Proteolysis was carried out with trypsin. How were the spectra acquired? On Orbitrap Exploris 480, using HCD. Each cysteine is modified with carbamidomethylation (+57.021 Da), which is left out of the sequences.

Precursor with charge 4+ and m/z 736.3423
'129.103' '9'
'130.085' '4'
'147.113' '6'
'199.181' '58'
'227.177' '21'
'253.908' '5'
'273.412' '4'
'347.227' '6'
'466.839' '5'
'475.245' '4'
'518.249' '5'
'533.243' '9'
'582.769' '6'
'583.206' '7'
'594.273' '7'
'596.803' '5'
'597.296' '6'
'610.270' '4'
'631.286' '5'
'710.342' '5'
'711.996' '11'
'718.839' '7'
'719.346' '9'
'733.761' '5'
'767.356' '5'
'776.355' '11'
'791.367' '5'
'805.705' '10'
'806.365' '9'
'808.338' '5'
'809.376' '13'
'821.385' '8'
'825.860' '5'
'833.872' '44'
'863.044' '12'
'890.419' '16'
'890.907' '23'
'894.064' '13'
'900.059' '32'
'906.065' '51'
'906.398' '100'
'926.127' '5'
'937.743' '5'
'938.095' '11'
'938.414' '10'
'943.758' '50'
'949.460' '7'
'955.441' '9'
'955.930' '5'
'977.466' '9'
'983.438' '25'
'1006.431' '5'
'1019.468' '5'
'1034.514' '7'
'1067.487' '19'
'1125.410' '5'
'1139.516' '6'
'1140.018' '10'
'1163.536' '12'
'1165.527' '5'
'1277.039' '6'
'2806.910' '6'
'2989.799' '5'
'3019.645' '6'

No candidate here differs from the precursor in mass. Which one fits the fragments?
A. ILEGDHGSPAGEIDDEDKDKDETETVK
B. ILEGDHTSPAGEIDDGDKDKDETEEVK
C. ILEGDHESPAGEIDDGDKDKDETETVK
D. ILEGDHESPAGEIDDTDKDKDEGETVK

Answer: A
Count of matched b and y ions: 21 for A, 9 for B, 11 for C and 8 for D.

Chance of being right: 99%
What each peak is: y1 147.113 | y3 347.227 | y7 821.385 | y8(2+) 475.245 | y10(2+) 596.803 | y12(2+) 718.839 | y13(2+) 776.355 | y14(2+) 833.872 | y15(2+) 890.419 | y17(2+) 983.438 | y19(2+) 1067.487 | y19(3+) 711.996 | y21(2+) 1139.516 | y22(3+) 805.705 | y24(3+) 863.044 | y25(3+) 906.065 | y26(3+) 943.758 | b2 227.177 | b8 809.376 | b10 977.466 | b12 1163.536 | y1-18 129.103 | y1-17 130.085 | y12-17(2+) 710.342 | y13-18(2+) 767.356 | b8-18 791.367 | a2 199.181 | y12(2+) isotope 719.346 | y25(3+) isotope 906.398 | y21(2+) isotope 1140.018